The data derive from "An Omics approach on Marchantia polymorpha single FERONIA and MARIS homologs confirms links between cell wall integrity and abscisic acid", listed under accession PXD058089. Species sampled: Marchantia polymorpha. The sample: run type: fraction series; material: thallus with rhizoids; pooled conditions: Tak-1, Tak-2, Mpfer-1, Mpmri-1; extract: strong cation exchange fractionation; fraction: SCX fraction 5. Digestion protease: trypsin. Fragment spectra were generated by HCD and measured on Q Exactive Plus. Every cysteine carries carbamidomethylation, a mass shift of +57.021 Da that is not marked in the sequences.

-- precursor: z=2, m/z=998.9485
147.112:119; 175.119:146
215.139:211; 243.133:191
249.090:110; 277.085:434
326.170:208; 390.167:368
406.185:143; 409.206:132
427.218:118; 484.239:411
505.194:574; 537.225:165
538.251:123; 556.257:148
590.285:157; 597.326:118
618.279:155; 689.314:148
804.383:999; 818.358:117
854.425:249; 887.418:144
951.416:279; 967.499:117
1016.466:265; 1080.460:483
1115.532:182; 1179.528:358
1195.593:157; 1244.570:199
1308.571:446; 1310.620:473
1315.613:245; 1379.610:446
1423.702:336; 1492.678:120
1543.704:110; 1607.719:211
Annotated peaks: 175.12 = y1+; 406.19 = y3+; 537.23 = y4+; 804.38 = y7+; 951.42 = y8+; 1080.46 = y9+; 1179.53 = y10+; 1308.57 = y11+; 1379.61 = y12+; 1492.68 = y13+; 1607.72 = y14+; 277.09 = b2+; 390.17 = b3+; 505.19 = b4+; 618.28 = b5+; 689.31 = b6+; 818.36 = b7+; 887.42 = y8-CH4SO+; 1016.47 = y9-CH4SO+; 1115.53 = y10-CH4SO+; 1244.57 = y11-CH4SO+; 1315.61 = y12-CH4SO+; 326.17 = b3-CH4SO+; 249.09 = a2+; 590.29 = a5+
Top candidate: M[Oxidation]ELDLAEVEM[Oxidation]PGLMACR
Estimated confidence: 0.99
PTMs: oxidation on M1 and oxidation on M10
Precursor error: +2.5 ppm
Matched intensity: 70%
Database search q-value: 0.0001
Taxon: Marchantia polymorpha
Neutral mass: 1995.882 Da
Order not fixed by the main ion series: M1-E2, P11-L13, A15-C16
Probable second peptide in the scan: ELTTEIDNNIEQISSYK (2+, m/z 998.99): 147.11 = y1+; 243.13 = b2+; 484.24 = y4+; 597.33 = y5+; 854.43 = y7+; 1195.59 = y10+; 1310.62 = y11+; 1423.70 = y12+